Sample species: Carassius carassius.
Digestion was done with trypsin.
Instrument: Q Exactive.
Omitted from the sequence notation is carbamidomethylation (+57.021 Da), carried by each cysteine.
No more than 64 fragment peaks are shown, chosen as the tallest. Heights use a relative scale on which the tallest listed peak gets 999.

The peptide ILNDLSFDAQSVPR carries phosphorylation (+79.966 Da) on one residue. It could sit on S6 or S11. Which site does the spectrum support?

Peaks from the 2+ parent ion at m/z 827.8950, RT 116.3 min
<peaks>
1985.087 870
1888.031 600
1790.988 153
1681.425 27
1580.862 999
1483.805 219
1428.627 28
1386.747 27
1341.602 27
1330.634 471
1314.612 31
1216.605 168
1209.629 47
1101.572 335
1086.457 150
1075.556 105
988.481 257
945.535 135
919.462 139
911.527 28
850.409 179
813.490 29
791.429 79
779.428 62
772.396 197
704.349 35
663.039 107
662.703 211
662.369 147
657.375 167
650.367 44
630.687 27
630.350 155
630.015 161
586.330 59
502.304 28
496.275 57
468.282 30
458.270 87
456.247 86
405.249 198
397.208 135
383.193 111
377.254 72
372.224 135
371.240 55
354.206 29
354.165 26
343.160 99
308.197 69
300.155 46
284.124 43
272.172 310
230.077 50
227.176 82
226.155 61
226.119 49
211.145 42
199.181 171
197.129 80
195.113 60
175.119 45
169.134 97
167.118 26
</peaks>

The modification lies on S6, hence ILNDLS(+79.97)FDAQSVPR. y6 at 657.375, y7 at 772.396 and y8 at 919.462 can be explained by S6 but not by S11.

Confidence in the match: high, 99%
Annotation:
y1 175.119
y2 272.172
y3 371.240
y4 458.270
y5 586.330
y6 657.375
y7 772.396
y8 919.462
y9 1086.457
y12 1428.627
b2 227.176
b4 456.247
y9-H3PO4 988.481
y10-H3PO4 1101.572
y11-H3PO4 1216.605
y12-H3PO4 1330.634
a2 199.181
LND internal 343.160